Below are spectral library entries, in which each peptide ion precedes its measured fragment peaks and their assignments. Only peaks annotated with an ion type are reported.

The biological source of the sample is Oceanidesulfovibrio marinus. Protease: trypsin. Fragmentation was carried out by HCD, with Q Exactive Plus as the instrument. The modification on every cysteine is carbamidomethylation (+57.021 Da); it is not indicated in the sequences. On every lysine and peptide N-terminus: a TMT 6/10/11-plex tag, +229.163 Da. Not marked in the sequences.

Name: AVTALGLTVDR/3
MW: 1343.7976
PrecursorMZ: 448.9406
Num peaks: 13
175.119 64 y1
230.170 34 whole tag
301.207 19 b1
389.214 25 y3
400.275 21 b2
483.312 21 b3-H2O
490.261 67 y4
501.323 42 b3
554.351 18 b4-H2O
572.359 100 b4
660.367 71 y6
685.444 16 b5
742.466 38 b6
Conf.: 0.99

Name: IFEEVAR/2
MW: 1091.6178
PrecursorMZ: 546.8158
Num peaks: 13
112.087 8 R-NH3 immonium
158.092 17 y1-NH3
175.119 100 y1
229.130 9 y2-NH3
230.170 57 whole tag
315.259 12 a1
343.254 21 b1
345.223 10 y3
591.365 23 a3
619.365 8 b3
748.410 27 b4
750.377 14 y6
847.477 9 b5
Conf.: 0.99

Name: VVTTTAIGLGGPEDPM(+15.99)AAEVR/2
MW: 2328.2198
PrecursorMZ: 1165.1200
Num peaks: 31
175.119 16 y1
230.170 19 whole tag
274.187 16 y2
301.243 14 a1
329.238 35 b1
428.307 29 b2
529.354 16 b3
630.402 14 b4
713.440 4 b5-H2O
725.393 70 y7-CH4SO
731.449 15 b5
771.383 4 y7-H2O
784.477 9 b6-H2O
789.392 70 y7
802.487 31 b6
915.571 38 b7
972.592 16 b8
1085.677 19 b9
1123.543 4 y11-CH4SO
1133.118 100 parent-CH4SO++
1142.697 9 b10
1156.118 5 parent-H2O++
1180.560 7 y12-CH4SO
1187.538 4 y11
1199.721 6 b11
1244.555 9 y12
1350.665 12 y14-CH4SO
1414.661 8 y14
1463.749 5 y15-CH4SO
1527.754 5 y15
1540.842 33 b14
Conf.: 0.99